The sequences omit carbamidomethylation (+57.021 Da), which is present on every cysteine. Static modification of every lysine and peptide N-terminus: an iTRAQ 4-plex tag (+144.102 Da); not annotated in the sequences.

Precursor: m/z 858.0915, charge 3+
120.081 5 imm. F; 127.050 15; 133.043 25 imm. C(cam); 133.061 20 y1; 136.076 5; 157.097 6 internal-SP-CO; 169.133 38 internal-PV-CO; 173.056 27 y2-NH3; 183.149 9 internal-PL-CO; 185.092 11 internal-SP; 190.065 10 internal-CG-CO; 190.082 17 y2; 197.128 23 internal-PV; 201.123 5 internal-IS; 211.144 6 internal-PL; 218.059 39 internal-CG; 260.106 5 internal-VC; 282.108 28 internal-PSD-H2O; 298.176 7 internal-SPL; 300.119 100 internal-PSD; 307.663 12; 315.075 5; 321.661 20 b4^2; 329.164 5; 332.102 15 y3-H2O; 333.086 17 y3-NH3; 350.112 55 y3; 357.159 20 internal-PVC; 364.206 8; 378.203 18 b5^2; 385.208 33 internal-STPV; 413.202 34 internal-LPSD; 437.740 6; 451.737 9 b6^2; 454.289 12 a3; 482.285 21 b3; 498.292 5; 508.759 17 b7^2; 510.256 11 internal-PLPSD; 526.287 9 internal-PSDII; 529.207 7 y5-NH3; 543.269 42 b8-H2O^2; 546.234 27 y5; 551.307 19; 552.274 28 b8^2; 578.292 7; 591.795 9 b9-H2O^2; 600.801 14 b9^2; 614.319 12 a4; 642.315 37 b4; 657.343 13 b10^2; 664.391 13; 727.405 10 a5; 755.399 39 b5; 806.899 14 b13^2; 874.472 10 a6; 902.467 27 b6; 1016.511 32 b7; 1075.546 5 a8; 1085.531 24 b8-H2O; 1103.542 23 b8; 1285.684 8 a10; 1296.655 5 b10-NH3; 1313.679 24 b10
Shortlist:
- LSHCLFNSPLPSDIISTPVCGN, near certain, 99%
Molecular formula: C109[13C]3H178N29[15N]O35S2; Calculated mass: 2571.2583 Da; Precursor error: -2.2 ppm; Matched intensity: 92%; Bond coverage: 13 of 21; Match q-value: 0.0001; Protein match: Disintegrin and metalloproteinase domain-containing protein 28 (Adam28, Q9JLN6); Location: 394-415; Taxon: Mus musculus; Precursor neutral mass: 2571.253 Da; Specificity: one end was not made by the enzyme

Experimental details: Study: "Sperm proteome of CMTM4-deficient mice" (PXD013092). Species of origin: Mus musculus. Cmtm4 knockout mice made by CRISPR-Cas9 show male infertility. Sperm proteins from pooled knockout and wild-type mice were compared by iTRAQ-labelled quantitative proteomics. Pooled sperm proteins reduced with DTT, alkylated with iodoacetamide, trypsin digested overnight, iTRAQ labelled; analysed on a Q Exactive. Cleaved with trypsin. Run on Q Exactive.